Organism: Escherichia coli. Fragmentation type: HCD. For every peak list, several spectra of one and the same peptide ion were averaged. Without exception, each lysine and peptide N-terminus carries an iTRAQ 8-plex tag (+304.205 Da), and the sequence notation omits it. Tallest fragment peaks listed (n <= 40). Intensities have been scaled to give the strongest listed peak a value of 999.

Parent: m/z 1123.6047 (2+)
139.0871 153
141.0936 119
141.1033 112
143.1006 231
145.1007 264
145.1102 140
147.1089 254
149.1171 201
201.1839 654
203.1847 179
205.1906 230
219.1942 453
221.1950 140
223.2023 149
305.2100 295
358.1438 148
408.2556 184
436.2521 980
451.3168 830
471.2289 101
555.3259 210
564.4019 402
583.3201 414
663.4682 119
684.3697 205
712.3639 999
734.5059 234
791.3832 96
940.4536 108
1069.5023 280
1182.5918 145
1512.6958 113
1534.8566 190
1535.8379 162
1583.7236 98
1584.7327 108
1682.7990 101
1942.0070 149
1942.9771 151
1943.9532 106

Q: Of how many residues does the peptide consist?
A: 14 amino acid residues.

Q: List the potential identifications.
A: MFEPMELTNDAVIK
How sure: confident, 99%
Alternatives: none in contention

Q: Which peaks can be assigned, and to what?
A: 305.2100 = intact tag | 358.1438 = internal EPM | 408.2556 = a1 | 436.2521 = b1 | 451.3168 = y1 | 471.2289 = internal PMEL | 555.3259 = a2 | 564.4019 = y2 | 583.3201 = b2 | 663.4682 = y3 | 684.3697 = a3 | 712.3639 = b3 | 734.5059 = y4 | 940.4536 = b5 | 1069.5023 = b6 | 1182.5918 = b7 | 1512.6958 = b10 | 1534.8566 = y11 | 1535.8379 = y11 isotope | 1583.7236 = b11 | 1584.7327 = b11 isotope | 1682.7990 = b12

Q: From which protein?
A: Cell division protein FtsZ (ftsZ, P0A9A6), residues 1 to 14.

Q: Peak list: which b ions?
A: b1, b2, b3, b5, b6, b7, b10, b11 and b12.

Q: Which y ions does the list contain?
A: y1, y2, y3, y4 and y11.

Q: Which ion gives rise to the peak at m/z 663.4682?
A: The ion y3 accounts for m/z 663.4682: the last 3 residues (VIK), charge 1+.